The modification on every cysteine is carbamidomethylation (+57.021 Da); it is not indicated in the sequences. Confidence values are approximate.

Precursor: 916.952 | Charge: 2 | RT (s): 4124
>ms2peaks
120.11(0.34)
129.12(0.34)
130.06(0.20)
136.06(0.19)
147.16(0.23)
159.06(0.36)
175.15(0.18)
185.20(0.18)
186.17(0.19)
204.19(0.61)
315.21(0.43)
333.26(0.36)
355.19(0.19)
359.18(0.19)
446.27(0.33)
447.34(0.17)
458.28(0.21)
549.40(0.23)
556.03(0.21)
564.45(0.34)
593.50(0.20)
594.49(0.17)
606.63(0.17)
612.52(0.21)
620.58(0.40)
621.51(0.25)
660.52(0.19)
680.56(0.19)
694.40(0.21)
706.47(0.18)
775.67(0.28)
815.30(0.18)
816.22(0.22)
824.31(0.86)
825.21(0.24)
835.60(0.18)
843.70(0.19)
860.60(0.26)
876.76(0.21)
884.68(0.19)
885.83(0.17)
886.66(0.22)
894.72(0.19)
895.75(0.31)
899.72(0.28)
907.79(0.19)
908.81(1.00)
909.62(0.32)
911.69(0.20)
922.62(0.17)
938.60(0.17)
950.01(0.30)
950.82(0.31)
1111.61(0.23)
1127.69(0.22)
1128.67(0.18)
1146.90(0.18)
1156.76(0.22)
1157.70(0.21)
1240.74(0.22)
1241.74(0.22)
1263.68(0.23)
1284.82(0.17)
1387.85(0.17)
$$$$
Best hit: WPAGHQAYSELFLEGK
Confidence: 99%
Mods: none; Elemental formula: C86H121N21O24; Bonds covered: 13 of 15; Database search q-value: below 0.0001; Protein match: Cytochrome c oxidase subunit, putative (TGME49_209260, A0A125YN86)
Ion assignments:
ion	m/z
imm(F)	120.11
y1-H2O	129.12
imm(Y)	136.06
y1	147.16
y2-H2O	186.17
y2	204.19
y3-H2O	315.21
y3	333.26
b3	355.19
y4	446.27
b5	549.40
b10++	564.45
y5	593.50
b12++	694.40
y6	706.47
y14++	775.67
y15++	824.31
y7	835.60
precursor-NH3++	908.81
y8	922.62
b10	1127.69
b10 isotope	1128.67
y10	1156.76
b11	1240.74
y11	1284.82

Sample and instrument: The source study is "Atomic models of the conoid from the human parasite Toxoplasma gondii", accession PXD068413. The material is from Toxoplasma gondii. Digested with trypsin. Instrument | Orbitrap Eclipse. Expect fragment mass errors of up to 0.5 m/z.